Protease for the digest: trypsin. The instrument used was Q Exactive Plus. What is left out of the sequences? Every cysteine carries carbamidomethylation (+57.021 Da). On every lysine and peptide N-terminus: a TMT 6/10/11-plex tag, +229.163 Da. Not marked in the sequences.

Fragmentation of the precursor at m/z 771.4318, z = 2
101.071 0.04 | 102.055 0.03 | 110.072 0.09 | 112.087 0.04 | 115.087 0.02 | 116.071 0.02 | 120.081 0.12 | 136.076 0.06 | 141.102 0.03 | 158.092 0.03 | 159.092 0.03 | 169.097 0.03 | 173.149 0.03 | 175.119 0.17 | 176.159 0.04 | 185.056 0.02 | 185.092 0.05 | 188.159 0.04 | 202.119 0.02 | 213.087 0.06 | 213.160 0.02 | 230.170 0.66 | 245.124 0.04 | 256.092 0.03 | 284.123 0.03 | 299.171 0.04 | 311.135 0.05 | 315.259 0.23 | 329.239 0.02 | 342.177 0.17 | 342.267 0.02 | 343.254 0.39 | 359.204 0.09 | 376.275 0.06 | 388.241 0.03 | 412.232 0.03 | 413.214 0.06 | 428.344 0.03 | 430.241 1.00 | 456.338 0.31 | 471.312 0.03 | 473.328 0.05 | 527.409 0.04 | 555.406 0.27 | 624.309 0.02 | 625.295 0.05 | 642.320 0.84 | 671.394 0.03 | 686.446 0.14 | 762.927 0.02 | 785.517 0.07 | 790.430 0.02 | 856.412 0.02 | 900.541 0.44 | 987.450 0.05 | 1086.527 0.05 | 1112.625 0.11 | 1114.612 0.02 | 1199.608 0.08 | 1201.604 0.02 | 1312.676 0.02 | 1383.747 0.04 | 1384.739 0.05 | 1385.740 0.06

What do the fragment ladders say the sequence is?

The precursor is at m/z 771.4318, its charge is 2+, and its neutral mass is 1540.849 Da.

y-ion series, C-terminus onward, starting at 19.018 (water plus a proton):
y1 175.119: +156.101 = R
y3 359.204: +184.085 = possibly P + S (order not shown)
y4 430.241: +71.037 = A
y6 642.320: +212.079 = possibly D + P (order not shown)
y8 856.412: +214.092 = possibly D + V (order not shown)
y9 987.450: +131.038 = M
y10 1086.527: +99.077 = V
y11 1199.608: +113.081 = L/I
Subtract the last y ion from the whole peptide (MH+): 342.25 = L/I with the terminal +229.16

Here is the b series, read from the N-terminus and starting from a proton (1.007):
b1 343.254: +342.247 = L/I with the terminal +229.16
b2 456.338: +113.084 = L/I
b3 555.406: +99.068 = V
b4 686.446: +131.040 = M
b5 785.517: +99.071 = V
b6 900.541: +115.024 = D
b8 1112.625: +212.084 = possibly D + P (order not shown)

These steps get as far as LLVMVD<212.084>A<184.085>R, leaving the gaps open. I and L are not distinguished.

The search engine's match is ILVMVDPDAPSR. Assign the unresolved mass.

The gap of 212.084 is PD, calculated 212.080.
The gap of 184.085 is PS, calculated 184.085.
Peptide mass: 1540.849 Da (calculated).

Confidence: 99%
Ions assigned: y(4) = 430.241; y(6) = 642.320; intact tag = 230.170; b(6) = 900.541; b(1) = 343.254; b(2) = 456.338; b(3) = 555.406; a(1) = 315.259; y(3)-NH3 = 342.177; y(1) = 175.119; b(4) = 686.446; b(8) = 1112.625; y(3) = 359.204; y(11) = 1199.608; b(5) = 785.517; y(4)-NH3 = 413.214; int. DP = 213.087; y(10) = 1086.527; y(9) = 987.450; y(6)-NH3 = 625.295; int. PS = 185.092; Imm-R-NH3 = 112.087; a(3) = 527.409; y(2)-NH3 = 245.124; int. PDA = 284.123; y(4)-H2O = 412.232; y(1)-NH3 = 158.092; int. AP = 169.097; int. AP-CO = 141.102; a(2) = 428.344; int. LV = 213.160; y(6)-H2O = 624.309; y(8) = 856.412